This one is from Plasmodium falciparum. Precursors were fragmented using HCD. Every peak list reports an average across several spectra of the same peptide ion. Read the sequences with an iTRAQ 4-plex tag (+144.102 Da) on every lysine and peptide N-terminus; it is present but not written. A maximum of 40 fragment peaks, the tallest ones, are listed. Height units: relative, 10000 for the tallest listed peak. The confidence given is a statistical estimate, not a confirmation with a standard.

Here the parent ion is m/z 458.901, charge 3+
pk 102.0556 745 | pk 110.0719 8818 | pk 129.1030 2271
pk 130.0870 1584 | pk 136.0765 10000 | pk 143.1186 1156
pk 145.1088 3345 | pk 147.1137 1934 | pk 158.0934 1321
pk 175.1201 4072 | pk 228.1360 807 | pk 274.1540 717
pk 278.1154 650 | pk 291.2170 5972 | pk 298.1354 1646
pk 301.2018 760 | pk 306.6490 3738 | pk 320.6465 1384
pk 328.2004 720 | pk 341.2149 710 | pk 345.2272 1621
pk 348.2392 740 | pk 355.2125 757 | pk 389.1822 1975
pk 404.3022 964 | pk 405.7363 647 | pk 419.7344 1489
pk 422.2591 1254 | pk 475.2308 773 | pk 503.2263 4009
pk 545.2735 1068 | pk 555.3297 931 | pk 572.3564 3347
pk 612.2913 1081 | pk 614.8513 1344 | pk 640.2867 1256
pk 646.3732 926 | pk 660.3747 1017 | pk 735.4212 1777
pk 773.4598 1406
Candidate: EDNHYNLGIR
Confidence in the match: firm, 99%
Molecular formula: C56[13C]3H91N18[15N]O19
Calculated mass: 1373.6810 Da
Share of listed intensity explained: 61%
Cleavages seen: 7 of 9
Residues whose order the peaks leave open: N6-L7, G8-I9
Peak assignments: {"102.0556": "imm E", "110.0719": "imm H", "136.0765": "imm Y", "145.1088": "cleaved tag", "158.0934": "y1-17", "175.1201": "y1", "228.1360": "internal NL", "274.1540": "b1", "278.1154": "internal YN", "320.6465": "b4^2", "328.2004": "y3-17", "345.2272": "y3", "389.1822": "b2", "475.2308": "a3", "503.2263": "b3", "555.3297": "y5-17", "572.3564": "y5", "612.2913": "a4", "640.2867": "b4", "735.4212": "y6"}